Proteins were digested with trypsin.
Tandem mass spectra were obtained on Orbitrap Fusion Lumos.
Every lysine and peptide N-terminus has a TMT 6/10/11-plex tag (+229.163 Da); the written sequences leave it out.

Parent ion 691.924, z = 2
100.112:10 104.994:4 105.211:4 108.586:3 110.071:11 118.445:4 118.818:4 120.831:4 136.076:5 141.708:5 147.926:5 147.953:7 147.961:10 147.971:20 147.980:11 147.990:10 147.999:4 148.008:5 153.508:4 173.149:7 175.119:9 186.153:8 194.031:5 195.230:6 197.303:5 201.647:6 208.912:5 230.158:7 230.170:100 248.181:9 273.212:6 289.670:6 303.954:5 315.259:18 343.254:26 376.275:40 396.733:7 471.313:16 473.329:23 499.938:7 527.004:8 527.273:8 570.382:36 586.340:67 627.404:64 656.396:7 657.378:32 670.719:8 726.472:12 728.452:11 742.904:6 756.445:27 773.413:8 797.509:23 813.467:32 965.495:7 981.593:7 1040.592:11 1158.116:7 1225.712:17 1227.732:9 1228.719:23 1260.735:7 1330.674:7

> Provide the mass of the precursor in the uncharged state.
That works out to 1381.833 Da: (m/z − 1.00728) × 2.

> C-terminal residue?
Residue: lysine (K).

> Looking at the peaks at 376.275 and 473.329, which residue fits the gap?
A difference of 97.054 is observed; it matches proline (P), residue mass 97.053.

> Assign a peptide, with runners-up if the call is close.
- LQDAVGPPK - highly likely, 85%
- IQDAVGPPK - less likely, 15%

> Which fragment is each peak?
376.275 (y1), 473.329 (y2), 570.382 (y3), 627.404 (y4), 726.472 (y5), 797.509 (y6), 1040.592 (y8), 343.254 (b1), 471.313 (b2), 586.340 (b3), 657.378 (b4), 756.445 (b5), 813.467 (b6), 315.259 (a1), 728.452 (a5), 230.170 (whole tag)

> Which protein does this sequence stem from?
Peptidase S1 domain-containing protein (A0A8C0RTY7), residues 166 to 174 (shared; other genes: 6).

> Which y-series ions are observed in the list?
y1, y2, y3, y4, y5, y6 and y8.